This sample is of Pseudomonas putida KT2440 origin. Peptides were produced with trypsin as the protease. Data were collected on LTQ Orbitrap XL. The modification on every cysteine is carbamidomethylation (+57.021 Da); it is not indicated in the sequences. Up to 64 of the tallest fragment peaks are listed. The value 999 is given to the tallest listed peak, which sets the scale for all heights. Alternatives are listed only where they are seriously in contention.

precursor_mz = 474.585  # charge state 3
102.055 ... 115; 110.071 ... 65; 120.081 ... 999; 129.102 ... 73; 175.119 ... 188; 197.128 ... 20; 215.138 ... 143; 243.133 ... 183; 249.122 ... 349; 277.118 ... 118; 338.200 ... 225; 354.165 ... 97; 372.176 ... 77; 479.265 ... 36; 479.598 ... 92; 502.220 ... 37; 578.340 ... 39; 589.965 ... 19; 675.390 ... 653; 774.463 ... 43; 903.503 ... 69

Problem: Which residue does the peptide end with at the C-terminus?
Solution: Residue: arginine (R).

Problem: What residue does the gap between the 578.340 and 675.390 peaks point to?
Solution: The distance between the peaks is 97.050, which fits the residue mass of proline (P), 97.053.

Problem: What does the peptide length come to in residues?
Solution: Length: 11 residues.

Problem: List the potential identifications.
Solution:
#1 FEELEVPFQKR: 0.99

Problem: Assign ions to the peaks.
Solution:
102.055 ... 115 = imm. E; 110.071 ... 65 = unassigned; 120.081 ... 999 = imm. F; 129.102 ... 73 = unassigned; 175.119 ... 188 = y1; 197.128 ... 20 = int(VP); 215.138 ... 143 = int(EL-CO); 243.133 ... 183 = int(EL); 249.122 ... 349 = a2; 277.118 ... 118 = b2; 338.200 ... 225 = y5^2; 354.165 ... 97 = int(EEL-H2O); 372.176 ... 77 = int(EEL); 479.265 ... 36 = unassigned; 479.598 ... 92 = unassigned; 502.220 ... 37 = unassigned; 578.340 ... 39 = y4; 589.965 ... 19 = unassigned; 675.390 ... 653 = y5; 774.463 ... 43 = y6; 903.503 ... 69 = y7

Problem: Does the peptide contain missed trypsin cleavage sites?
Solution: Number missed: 1, directly after K10.

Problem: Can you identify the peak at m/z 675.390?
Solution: The annotation at m/z 675.390 is y5, which stands for the last 5 residues (PFQKR), charge 1+.

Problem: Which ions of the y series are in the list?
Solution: y1, y4, y5, y6 and y7.